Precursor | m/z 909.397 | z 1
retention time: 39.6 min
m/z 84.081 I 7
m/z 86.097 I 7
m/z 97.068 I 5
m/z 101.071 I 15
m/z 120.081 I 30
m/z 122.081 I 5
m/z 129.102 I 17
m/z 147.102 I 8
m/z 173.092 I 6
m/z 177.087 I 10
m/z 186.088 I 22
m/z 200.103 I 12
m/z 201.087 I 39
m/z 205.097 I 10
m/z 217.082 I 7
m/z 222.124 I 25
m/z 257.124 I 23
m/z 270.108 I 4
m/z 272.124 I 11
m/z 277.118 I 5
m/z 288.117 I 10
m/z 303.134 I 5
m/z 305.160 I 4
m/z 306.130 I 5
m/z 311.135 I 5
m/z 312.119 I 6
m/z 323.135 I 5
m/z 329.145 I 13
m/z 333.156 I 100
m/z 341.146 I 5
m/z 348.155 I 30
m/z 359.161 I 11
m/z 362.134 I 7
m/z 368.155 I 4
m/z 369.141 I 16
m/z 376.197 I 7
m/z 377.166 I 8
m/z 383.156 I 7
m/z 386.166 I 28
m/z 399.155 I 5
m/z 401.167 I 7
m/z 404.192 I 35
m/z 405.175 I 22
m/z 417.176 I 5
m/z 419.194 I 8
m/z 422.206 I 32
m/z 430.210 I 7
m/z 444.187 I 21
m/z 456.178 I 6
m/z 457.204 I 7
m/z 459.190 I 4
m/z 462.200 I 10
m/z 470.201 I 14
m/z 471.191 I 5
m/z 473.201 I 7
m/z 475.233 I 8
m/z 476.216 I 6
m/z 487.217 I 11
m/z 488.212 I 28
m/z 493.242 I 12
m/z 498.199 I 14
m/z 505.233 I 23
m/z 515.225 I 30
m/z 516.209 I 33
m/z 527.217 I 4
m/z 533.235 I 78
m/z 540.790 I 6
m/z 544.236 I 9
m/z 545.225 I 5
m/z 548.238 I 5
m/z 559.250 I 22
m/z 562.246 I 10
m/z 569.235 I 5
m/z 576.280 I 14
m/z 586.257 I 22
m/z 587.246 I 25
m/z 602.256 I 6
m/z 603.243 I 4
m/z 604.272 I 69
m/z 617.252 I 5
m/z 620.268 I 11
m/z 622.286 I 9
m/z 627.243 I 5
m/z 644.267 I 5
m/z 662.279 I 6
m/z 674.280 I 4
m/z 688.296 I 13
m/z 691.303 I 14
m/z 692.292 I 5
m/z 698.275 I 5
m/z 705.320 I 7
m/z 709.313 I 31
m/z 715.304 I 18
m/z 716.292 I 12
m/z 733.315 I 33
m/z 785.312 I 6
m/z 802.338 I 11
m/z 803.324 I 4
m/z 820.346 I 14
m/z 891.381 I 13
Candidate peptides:
* AEFGQAESA [confident]
PTMs: none
Calculated monoisotopic mass: 908.3876 Da
Bond coverage: 7 of 8
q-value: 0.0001
Protein match: 26S proteasome non-ATPase regulatory subunit 4 (PSMD4, P55036)
Residues: 298-306
Taxon: Homo sapiens
Stretches of unproven order: A1-E2
Ion assignments:
imm(Q) 101.071
imm(F) 120.081
a2+ 173.092
y2+ 177.087
internal GQ 186.088
internal QA 200.103
b2+ 201.087
internal FG 205.097
internal ES 217.082
internal GQA 257.124
internal EF 277.118
y3-H2O+ 288.117
y3+ 306.130
internal QAE-H2O 311.135
internal QAE 329.145
internal FGQ 333.156
b3+ 348.155
y4+ 377.166
internal GQAE 386.166
internal FGQA 404.192
b4+ 405.175
internal EFGQ 462.200
y5-H2O+ 487.217
b5-H2O+ 515.225
b5-NH3+ 516.209
b5+ 533.235
y6-H2O+ 544.236
y6-NH3+ 545.225
y6+ 562.246
a6+ 576.280
b6-H2O+ 586.257
b6-NH3+ 587.246
b6+ 604.272
y7-H2O+ 691.303
y7-NH3+ 692.292
a7+ 705.320
y7+ 709.313
b7-H2O+ 715.304
b7-NH3+ 716.292
b7+ 733.315
b8-H2O+ 802.338
b8-NH3+ 803.324
b8+ 820.346
parent-H2O+ 891.381

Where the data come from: organism=Homo sapiens. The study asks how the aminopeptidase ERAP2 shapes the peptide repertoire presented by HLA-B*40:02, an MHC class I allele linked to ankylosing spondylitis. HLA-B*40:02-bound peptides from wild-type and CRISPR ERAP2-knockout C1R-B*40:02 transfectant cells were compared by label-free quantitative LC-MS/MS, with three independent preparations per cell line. Experimental condition: strain: HMy2.C1R transfected with HLA-B*40:02; material: B lymphoblastoid cells; extract: HLA class I-bound peptides (W6/32 immunoaffinity, acid elution). The peptides went into the measurement without being digested by a protease. These are HCD spectra acquired on Q Exactive.